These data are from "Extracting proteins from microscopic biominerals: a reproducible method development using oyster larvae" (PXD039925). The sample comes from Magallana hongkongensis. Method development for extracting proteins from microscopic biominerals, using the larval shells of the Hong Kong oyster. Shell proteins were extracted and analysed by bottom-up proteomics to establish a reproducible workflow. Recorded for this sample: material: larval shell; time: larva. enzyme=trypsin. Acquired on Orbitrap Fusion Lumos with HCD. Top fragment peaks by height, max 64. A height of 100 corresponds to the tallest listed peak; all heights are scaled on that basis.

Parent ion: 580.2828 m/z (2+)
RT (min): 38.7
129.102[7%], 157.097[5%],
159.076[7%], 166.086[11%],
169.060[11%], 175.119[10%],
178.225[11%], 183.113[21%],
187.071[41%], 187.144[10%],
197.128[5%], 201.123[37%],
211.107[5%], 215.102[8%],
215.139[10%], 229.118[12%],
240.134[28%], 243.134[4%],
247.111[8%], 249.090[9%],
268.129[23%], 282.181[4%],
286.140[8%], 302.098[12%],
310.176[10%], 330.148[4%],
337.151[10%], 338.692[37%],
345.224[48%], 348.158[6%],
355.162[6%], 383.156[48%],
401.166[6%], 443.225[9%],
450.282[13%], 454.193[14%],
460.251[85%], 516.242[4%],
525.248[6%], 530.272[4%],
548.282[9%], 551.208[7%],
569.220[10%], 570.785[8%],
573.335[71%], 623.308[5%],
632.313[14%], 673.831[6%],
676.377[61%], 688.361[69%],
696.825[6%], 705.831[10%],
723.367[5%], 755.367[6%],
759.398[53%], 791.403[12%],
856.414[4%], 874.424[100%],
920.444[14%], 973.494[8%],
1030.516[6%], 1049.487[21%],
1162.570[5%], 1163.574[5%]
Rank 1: Q(+0.98)GVDADIN(+0.98)GLR, very high, 99%
Molecular formula: C47H78N14O20; Monoisotopic mass: 1158.5517 Da; Precursor mass error: -0.5 ppm; Explained intensity: 63%; Backbone bonds with an ion: 9 of 10; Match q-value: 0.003; Protein match: Keratin, type I cytoskeletal 9 (KRT9, P35527)
Fragment matches: 129.102: int(GV-CO), 157.097: int(GV), 159.076: a2, 169.060: b2-H2O, 175.119: y1, 187.071: b2, 201.123: int(DI-CO), 215.102: int(VD), 229.118: int(DI), 268.129: b3-H2O, 286.140: b3, 302.098: int(DAD), 345.224: y3, 383.156: b4-H2O, 401.166: b4, 443.225: y4-NH3, 454.193: b5-H2O, 460.251: y4, 569.220: b6-H2O, 573.335: y5, 688.361: y6, 759.398: y7, 856.414: y8-H2O, 874.424: y8, 973.494: y9, 1030.516: y10